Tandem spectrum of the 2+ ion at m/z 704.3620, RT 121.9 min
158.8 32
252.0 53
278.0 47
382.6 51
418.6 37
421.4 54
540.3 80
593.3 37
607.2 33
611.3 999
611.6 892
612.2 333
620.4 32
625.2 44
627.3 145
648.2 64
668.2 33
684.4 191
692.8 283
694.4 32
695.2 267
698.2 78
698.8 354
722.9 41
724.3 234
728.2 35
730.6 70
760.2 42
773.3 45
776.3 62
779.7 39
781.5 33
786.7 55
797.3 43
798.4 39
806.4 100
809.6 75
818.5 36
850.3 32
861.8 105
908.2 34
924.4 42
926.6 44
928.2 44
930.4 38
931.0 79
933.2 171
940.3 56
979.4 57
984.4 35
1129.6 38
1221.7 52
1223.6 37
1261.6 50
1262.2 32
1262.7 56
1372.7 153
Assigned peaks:
278.0,y2 +MK
540.3,y4 +YV
627.3,y5 +S
684.4,y6 +G
797.3,y7 +L
926.6,y8 +E
1221.7,y11 +PVV
611.6,y11 2+
724.3,b7
781.5,b8 +G
1261.6,b12
593.3,b6-H2O
695.2,precursor-H2O 2+
Leading candidate: SVPVVELGSYVMK
Match confidence: almost certain, 99%
Formula: C64H106N14O19S
Backbone bonds with an ion: 8 of 12
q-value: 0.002
Protein: ThlA: acetyl-CoA acetyltransferase (thlA, K0NBH4)
Organism: Desulfobacula toluolica
Precursor neutral mass: 1406.709 Da
Order taken from the database: S1-V2, P3-V5, Y10-V11

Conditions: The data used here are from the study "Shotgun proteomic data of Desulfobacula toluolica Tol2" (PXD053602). organism=Desulfobacula toluolica Tol2. The sample: strain: Tol2; material: cells. The protein sample was treated with trypsin for digestion. Spectra from Bruker Daltonics amaZon series. The fragment scans are low resolution (about ±0.5 m/z).